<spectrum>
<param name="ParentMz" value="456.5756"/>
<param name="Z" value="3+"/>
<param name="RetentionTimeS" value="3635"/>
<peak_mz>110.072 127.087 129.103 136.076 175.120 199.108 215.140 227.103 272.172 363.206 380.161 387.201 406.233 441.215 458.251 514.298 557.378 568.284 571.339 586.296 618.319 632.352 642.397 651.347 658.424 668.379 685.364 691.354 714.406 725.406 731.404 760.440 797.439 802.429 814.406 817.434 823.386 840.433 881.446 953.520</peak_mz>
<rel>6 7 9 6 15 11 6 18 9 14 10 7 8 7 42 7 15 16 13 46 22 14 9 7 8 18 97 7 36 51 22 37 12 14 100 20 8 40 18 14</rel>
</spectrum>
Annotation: 175.120 [y_1], 272.172 [y_2], 363.206 [y_7(2+)], 387.201 [a_3], 668.379 [y_6], 725.406 [y_7], 840.433 [y_8], 953.520 [y_9]
Peptide candidates: {"VWELDGPNGKPR": 0.99}
Elemental formula: C61H94N18O18
Monoisotopic mass: 1366.6993 Da
Precursor mass error: +4.1 ppm
Backbone bonds with an ion: 6 of 11
Protein: Eukaryotic translation initiation factor 3 subunit I (BN1205_083580, B9PTM0)
Species: Toxoplasma gondii
Observed mass: 1366.705 Da

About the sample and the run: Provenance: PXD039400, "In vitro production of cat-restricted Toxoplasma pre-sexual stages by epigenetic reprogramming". Species listed for the study: Homo sapiens and Toxoplasma gondii RH. Protease used: trypsin. Recorded on Q Exactive HF.